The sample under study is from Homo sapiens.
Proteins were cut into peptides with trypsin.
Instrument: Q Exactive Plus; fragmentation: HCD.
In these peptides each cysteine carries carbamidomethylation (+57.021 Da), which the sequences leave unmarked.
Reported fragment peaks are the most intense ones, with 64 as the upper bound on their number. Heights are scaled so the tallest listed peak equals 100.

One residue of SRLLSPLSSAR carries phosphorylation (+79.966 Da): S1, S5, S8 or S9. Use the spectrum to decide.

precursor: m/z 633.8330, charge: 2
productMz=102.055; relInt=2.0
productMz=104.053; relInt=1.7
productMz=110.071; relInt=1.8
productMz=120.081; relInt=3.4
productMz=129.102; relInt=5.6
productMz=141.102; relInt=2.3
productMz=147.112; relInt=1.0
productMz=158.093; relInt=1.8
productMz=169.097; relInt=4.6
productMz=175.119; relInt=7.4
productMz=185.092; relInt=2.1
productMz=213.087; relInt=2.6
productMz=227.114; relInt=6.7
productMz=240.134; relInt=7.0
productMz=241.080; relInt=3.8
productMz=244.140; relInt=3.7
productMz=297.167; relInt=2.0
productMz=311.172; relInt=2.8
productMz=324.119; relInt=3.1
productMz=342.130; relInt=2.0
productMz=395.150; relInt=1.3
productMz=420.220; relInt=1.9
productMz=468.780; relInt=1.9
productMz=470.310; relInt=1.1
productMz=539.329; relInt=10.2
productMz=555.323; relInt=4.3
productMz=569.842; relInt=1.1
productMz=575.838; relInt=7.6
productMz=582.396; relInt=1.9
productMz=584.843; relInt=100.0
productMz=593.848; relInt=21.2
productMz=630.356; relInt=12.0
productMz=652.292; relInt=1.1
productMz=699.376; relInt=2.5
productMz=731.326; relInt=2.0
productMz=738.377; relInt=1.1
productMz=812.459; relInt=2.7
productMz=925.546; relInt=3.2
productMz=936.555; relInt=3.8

With the modification on S5 there is a fit to y4 at 420.220 and y6 at 630.356; with it on S8 there is not. Evidence: b2 at 244.140 and b4 at 470.310. Fits S5. Does not fit S1. Evidence: y4 at 420.220 and y6 at 630.356. Fits S5. Does not fit S9. Localized to S5: SRLLS(ph)PLSSAR.

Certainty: 99%
Assignments: 175.119 y1, 420.220 y4, 630.356 y6, 244.140 b2, 470.310 b4, 158.093 y1-NH3, 699.376 y7-H3PO4, 812.459 y8-H3PO4, 925.546 y9-H3PO4, 227.114 b2-NH3, 539.329 b5-H3PO4, 584.843 prec-H3PO4 2+